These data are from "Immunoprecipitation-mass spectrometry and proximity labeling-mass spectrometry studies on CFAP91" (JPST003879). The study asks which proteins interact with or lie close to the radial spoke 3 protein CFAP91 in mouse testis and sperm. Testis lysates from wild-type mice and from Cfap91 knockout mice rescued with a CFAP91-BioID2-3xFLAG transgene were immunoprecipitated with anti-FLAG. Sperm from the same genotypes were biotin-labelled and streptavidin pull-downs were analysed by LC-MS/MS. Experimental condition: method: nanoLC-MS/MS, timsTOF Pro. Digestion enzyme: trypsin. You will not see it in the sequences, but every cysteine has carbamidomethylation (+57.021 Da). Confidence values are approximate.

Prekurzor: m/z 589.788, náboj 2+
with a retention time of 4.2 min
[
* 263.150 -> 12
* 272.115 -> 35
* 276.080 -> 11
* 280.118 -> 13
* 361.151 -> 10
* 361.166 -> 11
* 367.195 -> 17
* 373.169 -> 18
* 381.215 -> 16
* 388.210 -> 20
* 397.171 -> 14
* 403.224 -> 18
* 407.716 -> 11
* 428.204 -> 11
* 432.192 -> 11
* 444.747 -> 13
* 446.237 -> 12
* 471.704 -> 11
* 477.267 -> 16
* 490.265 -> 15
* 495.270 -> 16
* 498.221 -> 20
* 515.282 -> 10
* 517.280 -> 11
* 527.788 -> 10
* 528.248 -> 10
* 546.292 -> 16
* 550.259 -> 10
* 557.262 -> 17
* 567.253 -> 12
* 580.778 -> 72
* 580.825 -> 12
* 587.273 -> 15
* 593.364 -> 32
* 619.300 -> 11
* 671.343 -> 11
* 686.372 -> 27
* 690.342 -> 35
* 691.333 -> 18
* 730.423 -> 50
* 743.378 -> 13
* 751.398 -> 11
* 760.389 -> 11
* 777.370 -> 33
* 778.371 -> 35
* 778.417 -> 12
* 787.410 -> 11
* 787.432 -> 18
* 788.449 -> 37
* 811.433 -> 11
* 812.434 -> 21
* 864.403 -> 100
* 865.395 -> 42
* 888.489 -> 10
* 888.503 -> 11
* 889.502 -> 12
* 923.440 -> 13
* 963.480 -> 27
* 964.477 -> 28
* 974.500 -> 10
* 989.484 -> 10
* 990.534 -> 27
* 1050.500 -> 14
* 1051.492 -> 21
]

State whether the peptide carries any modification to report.
No, nothing to report.

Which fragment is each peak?
864.403  y_8
580.778  precursor-H2O++
690.342  y_6
777.370  y_7
964.477  y_9 13C
963.480  y_9
490.265  y_4
1050.500  y_10
619.300  y_5

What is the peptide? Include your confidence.
QSVSSAELDSR (0.99)